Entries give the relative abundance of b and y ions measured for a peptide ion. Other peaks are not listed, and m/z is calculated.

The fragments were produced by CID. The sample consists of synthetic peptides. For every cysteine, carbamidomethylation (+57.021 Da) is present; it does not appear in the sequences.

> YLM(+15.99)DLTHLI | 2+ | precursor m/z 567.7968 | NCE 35
245.186|70 [y2];277.155|240 [b2];382.245|170 [y3];424.190|90 [b3];429.723|170 [y7++];445.707|250 [b7++];
483.293|330 [y4];486.265|130 [y8++];502.250|500 [b8++];539.217|140 [b4];596.377|100 [y5];652.301|130 [b5];
711.404|370 [y6];753.349|70 [b6];858.439|1000 [y7];890.408|170 [b7];971.523|50 [y8];1003.492|80 [b8]

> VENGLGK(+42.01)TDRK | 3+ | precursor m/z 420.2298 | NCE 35
229.118|120 [b2];303.214|30 [y2];343.161|10 [b3];373.711|20 [y6++];458.764|70 [y8++];515.786|1000 [y9++];
556.788|10 [b10++];580.307|300 [y10++]

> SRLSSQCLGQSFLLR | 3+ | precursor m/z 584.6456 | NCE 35
175.119|70 [y1];201.147|50 [y3++];244.140|80 [b2];274.681|40 [y4++];288.203|220 [y2];318.197|30 [y5++];
330.177|50 [b6++];357.224|70 [b3];382.227|90 [y6++];401.287|400 [y3];410.193|310 [b7++];444.257|160 [b4];
466.735|480 [b8++];467.279|480 [y8++];495.245|330 [b9++];531.289|110 [b5];547.295|340 [y9++];548.355|650 [y4];
559.275|670 [b10++];602.791|210 [b11++];611.324|130 [y10++];635.388|670 [y5];654.840|50 [y11++];659.347|240 [b6];
676.325|200 [b12++];698.356|90 [y12++];732.867|290 [b13++];754.898|170 [y13++];763.446|590 [y6];789.409|280 [b14++];
819.378|260 [b7];820.468|1000 [y7];832.949|20 [y14++];932.462|160 [b8];933.552|190 [y8];989.483|60 [b9];
1093.582|30 [y9]

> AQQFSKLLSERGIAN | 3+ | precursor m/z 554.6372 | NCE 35
200.103|40 [b2];204.098|60 [y2];328.162|20 [b3];373.693|20 [y7++];374.203|40 [y4];402.224|40 [b7++];
430.235|20 [y8++];458.766|80 [b8++];475.230|20 [b4];486.777|10 [y9++];502.282|20 [b9++];530.305|20 [y5];
594.341|30 [y11++];644.854|80 [b11++];659.347|60 [y6];667.875|80 [y12++];673.365|50 [b12++];690.357|10 [b6];
729.907|1000 [b13++];731.904|320 [y13++];746.379|190 [y7];765.425|590 [b14++];803.441|50 [b7];859.463|20 [y8];
916.525|20 [b8]

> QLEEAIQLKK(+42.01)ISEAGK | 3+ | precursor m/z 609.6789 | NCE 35
275.171|10 [y3];387.721|10 [y7++];451.769|30 [y8++];491.246|60 [y5];508.311|30 [y9++];572.340|130 [y10++];
604.330|1000 [y6];628.882|130 [y11++];664.401|150 [y12++];728.922|140 [y13++];774.436|30 [y7];793.443|160 [y14++];
849.985|10 [y15++];1053.594|10 [b9]